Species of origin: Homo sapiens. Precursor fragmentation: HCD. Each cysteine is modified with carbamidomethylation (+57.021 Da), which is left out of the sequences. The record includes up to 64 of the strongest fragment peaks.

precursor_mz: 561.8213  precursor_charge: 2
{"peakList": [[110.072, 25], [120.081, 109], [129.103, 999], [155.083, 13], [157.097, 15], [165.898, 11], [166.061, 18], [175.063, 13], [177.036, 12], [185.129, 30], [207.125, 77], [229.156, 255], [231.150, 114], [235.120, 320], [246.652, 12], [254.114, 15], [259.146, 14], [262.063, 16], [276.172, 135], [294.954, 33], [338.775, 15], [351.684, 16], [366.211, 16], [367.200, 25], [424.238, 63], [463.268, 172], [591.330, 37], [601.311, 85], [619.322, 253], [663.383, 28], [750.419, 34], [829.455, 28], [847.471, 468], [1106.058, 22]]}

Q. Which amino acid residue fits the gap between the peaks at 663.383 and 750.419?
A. The gap comes to 87.036. The residue that fits is serine (S), residue mass 87.032.

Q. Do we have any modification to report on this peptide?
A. None to report.

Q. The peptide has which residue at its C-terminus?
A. The residue is leucine or isoleucine (L/I).

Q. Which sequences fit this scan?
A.
- FKPSSLPHPL [confident]

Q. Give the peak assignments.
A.
229.156 y2 +PL
366.211 y3 +H
463.268 y4 +P
663.383 y6 +SL
750.419 y7 +S
847.471 y8 +P
424.238 y8^2
276.172 b2 +FK
829.455 y8-H2O
259.146 b2-NH3
619.322 PSSLPH internal
110.072 immonium H
120.081 immonium F

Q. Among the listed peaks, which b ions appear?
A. b2.

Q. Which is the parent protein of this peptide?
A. Opioid growth factor receptor (OGFR, Q9NZT2), residues 295 to 304.

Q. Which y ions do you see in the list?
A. y2, y3, y4, y6, y7 and y8.

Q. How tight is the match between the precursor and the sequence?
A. Calc. m/z 561.8189, error +4.2 ppm.